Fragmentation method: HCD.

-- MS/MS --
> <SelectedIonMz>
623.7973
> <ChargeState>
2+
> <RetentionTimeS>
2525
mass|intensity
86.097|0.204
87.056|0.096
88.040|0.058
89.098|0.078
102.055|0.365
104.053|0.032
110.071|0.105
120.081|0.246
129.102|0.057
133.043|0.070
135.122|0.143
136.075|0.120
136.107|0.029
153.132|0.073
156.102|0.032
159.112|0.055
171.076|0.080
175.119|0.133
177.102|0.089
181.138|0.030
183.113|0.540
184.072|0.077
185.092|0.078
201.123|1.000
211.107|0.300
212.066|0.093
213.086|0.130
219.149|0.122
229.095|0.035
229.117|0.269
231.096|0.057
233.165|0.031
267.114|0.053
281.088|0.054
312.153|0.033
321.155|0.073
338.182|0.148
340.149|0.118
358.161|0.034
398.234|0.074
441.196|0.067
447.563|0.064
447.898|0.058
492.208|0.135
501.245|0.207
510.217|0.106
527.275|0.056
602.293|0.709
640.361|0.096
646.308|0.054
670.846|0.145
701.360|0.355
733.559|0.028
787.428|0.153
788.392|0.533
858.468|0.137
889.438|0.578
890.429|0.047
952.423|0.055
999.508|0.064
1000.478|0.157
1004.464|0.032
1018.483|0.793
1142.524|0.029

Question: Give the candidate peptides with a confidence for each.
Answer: EVETSVTYYR
How sure: highly likely, 90%

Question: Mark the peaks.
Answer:
mz,ion
201.123,a_2
1018.483,y_8
602.293,y_4
889.438,y_7
788.392,y_6
102.055,a_1
701.360,y_5
211.107,b_2-18
229.117,b_2
501.245,y_3
1000.478,y_8-18
338.182,y_2
175.119,y_1
213.086,int(ET-18)
136.075,immonium Y
340.149,b_3-18
321.155,y_2-17
441.196,b_4-18
231.096,int(ET)
358.161,b_3